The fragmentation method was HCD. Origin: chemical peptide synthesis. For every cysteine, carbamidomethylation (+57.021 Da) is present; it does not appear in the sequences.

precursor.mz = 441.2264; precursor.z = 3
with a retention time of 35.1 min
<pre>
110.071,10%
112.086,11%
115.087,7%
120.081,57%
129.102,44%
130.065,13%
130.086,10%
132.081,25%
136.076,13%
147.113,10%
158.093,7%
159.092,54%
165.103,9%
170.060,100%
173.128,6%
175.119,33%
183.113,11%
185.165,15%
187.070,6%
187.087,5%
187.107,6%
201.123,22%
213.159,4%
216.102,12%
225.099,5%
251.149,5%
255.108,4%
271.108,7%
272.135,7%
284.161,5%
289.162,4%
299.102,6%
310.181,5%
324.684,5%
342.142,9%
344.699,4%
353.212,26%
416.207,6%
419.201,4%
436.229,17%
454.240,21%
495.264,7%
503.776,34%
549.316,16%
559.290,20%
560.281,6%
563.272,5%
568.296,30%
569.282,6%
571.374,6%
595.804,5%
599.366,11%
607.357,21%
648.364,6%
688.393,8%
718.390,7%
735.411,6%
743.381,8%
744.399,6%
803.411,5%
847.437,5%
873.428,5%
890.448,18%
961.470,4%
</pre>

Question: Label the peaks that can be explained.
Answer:
  175.119 y(1) +R
  289.162 y(2) +N
  436.229 y(3) +F
  549.316 y(4) +I
  353.212 y(5)^2+ +R
  454.240 y(7)^2+ +SD
  503.776 y(8)^2+ +V
  568.296 y(9)^2+ +E
  158.093 y(1)-17
  272.135 y(2)-17
  419.201 y(3)-17
  688.393 y(5)-17
  344.699 y(5)-17^2+
  803.411 y(6)-17
  890.448 y(7)-17
  495.264 y(8)-17^2+
  559.290 y(9)-18^2+
  187.107 int. VS
  112.086 imm(R-17)
  120.081 imm(F)
  159.092 imm(W)

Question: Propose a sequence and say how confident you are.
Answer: WEVSDRIFNR
Confidence: 99%

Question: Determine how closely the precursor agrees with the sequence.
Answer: Compared with the calculated m/z (441.2264), the error amounts to -0.1 ppm.